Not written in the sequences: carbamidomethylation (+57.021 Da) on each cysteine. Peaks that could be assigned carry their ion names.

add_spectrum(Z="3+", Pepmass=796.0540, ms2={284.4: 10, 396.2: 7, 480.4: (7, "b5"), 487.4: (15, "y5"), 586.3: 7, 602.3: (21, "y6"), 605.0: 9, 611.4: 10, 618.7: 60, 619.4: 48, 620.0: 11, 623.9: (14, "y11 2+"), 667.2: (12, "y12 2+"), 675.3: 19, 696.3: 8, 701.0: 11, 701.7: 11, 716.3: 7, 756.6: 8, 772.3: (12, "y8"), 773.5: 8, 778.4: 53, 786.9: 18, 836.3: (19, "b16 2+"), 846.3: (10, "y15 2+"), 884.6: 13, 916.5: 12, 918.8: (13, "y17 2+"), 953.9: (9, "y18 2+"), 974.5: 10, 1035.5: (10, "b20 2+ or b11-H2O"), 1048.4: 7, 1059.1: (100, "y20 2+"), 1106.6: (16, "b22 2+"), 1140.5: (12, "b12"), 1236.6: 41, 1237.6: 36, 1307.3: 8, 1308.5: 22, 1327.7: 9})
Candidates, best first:
1. GLVPLAGSNDESWCQGLDGLAAR (prob. 90%)
Mods: only the fixed ones | Matched intensity: 37% | Cleavages seen: 11 of 22 | Neutral mass: 2385.140 Da | Order not fixed by the main ion series: G1-V3, P4-L5, G7-S8, N9-E11, W13-Q15, G19-A22

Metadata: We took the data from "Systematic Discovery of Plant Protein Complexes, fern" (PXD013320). The sample is from Ceratopteris richardii. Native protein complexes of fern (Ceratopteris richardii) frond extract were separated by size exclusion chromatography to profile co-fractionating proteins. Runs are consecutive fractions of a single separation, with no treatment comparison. Sample details: run type: fraction series; material: frond extract; extract: native extract, size exclusion chromatography. The digestion used trypsin. Acquisition was done on Orbitrap Fusion. The fragment scans are low resolution (about ±0.5 m/z).